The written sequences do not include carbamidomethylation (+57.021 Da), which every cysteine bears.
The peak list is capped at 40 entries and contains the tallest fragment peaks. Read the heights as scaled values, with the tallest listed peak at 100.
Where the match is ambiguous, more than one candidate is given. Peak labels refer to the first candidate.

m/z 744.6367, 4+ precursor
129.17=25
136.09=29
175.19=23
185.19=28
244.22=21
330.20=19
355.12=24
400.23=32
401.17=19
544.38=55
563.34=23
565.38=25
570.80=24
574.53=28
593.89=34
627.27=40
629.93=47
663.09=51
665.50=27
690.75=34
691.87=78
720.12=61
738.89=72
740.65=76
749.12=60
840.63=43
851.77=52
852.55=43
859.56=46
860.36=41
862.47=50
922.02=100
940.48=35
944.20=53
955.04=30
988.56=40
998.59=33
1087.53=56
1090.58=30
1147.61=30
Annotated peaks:
ion	m/z
y(1) +R	175.19
y(3) +PQ	400.23
y(5) +HK	665.50
y(13) 2+	749.12
y(16) 2+ +YQV	944.20
y(16) 3+	629.93
y(24) 3+	922.02
b(12) 2+	690.75
b(23) 3+	859.56
a(2)	185.19
b(11) 2+ or y(11) 2+	627.27
y(18) 3+ or y(12) 2+	691.87
imm Y	136.09
Candidates:
1) VLDKDANFSVYQVDKELSTASHKPQR (prob. 0.90)
Elemental formula: C130H207N37O43; Calculated mass: 2974.5148 Da; Precursor error: +1.0 ppm; Bond coverage: 7 of 25; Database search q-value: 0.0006; Protein: PH and SEC7 domain-containing protein 3 (Psd3, Q2PFD7); Residues: 151-176; Protein's organism: Mus musculus; Observed mass: 2974.518 Da; Residues the ladder does not order: V1-L2, D3-V10, Y11-Q12, D14-S21, H22-K23, P24-Q25

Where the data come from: The analysed material came from Mus musculus. Sample details: strain: Swiss; material: brain synaptic membrane fraction; time: postnatal day 15; extract: immunoprecipitation, on-bead tryptic digest. For digestion, trypsin was used. Instrument used: Orbitrap Fusion Lumos. Fragmentation used: HCD. Fragment tolerance: 0.5 m/z.